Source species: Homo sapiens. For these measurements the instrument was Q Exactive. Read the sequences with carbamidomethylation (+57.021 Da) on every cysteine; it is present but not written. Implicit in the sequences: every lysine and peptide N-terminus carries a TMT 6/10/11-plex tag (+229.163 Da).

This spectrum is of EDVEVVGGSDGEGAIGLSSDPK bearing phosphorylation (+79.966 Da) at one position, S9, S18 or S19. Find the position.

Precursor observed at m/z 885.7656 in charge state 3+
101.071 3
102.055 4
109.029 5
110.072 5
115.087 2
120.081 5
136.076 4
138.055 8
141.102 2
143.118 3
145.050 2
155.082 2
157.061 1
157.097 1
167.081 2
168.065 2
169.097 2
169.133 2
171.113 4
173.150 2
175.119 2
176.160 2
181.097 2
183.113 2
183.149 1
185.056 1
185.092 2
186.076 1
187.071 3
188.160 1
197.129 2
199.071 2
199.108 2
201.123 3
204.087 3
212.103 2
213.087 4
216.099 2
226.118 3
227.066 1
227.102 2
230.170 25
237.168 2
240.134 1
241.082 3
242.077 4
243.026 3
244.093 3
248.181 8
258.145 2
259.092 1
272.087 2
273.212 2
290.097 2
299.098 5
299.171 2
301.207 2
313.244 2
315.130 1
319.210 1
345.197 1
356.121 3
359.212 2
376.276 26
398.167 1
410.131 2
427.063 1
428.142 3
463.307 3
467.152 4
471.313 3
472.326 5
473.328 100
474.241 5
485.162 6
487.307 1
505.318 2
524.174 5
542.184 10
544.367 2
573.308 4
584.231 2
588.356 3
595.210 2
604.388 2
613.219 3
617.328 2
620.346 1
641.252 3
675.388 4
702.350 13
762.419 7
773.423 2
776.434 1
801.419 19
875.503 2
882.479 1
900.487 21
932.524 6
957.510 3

Position of the modification: S9. Written out: EDVEVVGGS[+79.9663]DGEGAIGLSSDPK. Modification at S9 explains y5 at 762.419, y6 at 875.503 and y7 at 932.524; modification at S18 does not. Ion(s) y4 at 675.388, y5 at 762.419 and y7 at 932.524: match for S9, no match for S19.

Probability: 99%
Assignments:
mz,ion
473.33,y2
376.28,y1
230.17,tag ion
900.49,b6
801.42,b5
702.35,b4
762.42,y5
932.52,y7
474.24,b2
573.31,b3
171.11,internal-IG
213.09,internal-DP
102.06,immonium E
675.39,y4
187.07,internal-GE
244.09,internal-GEG
143.12,internal-IG-CO
588.36,y3
957.51,b7
201.12,internal-LS
185.09,internal-DP-CO
237.17,y2²⁺
258.15,internal-GLS
299.17,internal-GAIG
773.42,a5
183.11,internal-LS-H2O
272.09,internal-SSD-H2O
359.21,b1
875.50,y6
290.10,internal-SSD
157.10,internal-VG
882.48,b6-H2O
240.13,internal-GLS-H2O
315.13,internal-GEGA